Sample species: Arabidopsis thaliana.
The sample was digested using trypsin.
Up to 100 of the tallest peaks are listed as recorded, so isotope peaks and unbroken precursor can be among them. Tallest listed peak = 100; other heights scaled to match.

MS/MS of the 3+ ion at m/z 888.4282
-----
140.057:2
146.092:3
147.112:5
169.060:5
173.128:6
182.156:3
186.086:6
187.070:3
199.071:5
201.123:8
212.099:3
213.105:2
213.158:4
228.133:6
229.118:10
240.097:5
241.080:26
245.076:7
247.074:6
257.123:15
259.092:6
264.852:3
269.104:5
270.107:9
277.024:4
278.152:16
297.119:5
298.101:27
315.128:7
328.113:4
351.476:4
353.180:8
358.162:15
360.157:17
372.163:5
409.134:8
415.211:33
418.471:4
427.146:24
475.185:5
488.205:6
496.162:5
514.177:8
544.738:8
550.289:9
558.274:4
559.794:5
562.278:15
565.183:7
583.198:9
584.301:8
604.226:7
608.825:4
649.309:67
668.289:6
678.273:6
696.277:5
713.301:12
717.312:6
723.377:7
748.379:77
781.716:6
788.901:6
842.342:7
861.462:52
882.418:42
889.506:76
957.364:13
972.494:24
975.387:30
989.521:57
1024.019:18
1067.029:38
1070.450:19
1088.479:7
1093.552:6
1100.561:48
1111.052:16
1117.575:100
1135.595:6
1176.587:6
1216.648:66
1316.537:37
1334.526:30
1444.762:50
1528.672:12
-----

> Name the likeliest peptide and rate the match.
* QGEESSIEDLMDLVQQIVSFHMK (0.99)

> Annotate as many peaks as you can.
[(147.112, "y1"), (278.152, "y2"), (415.211, "y3"), (562.278, "y4"), (649.309, "y5"), (748.379, "y6"), (861.462, "y7"), (989.521, "y8"), (1117.575, "y9"), (1216.648, "y10"), (608.825, "y10++"), (1444.762, "y12"), (1067.029, "y18++"), (186.086, "b2"), (315.128, "b3"), (975.387, "b9"), (1088.479, "b10"), (1334.526, "b12"), (972.494, "y8-NH3"), (1100.561, "y9-NH3"), (550.289, "y9-H2O++"), (169.060, "b2-NH3"), (297.119, "b3-H2O"), (298.101, "b3-NH3"), (427.146, "b4-NH3"), (514.177, "b5-NH3"), (713.301, "b7-H2O"), (842.342, "b8-H2O"), (1070.450, "b10-H2O"), (1316.537, "b12-H2O"), (1528.672, "b14-H2O"), (882.418, "prec-H2O+++"), (173.128, "internal SI-CO"), (187.070, "internal GE"), (201.123, "internal SI"), (213.158, "internal LV"), (228.133, "internal VQ"), (229.118, "internal DL"), (241.080, "internal EE-H2O"), (245.076, "internal ED"), (247.074, "internal MD"), (257.123, "internal QQ"), (259.092, "internal EE"), (269.104, "internal HM"), (358.162, "internal IED"), (360.157, "internal DLM"), (372.163, "internal SFH"), (475.185, "internal DLMD")]

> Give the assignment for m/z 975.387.
The peak at m/z 975.387 comes from b9, that is, the first 9 residues (QGEESSIED), charge 1+.

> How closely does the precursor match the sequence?
Calculated m/z: 888.4279; error: +0.3 ppm.

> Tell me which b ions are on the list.
b2, b3, b9, b10 and b12.

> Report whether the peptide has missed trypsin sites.
None were missed.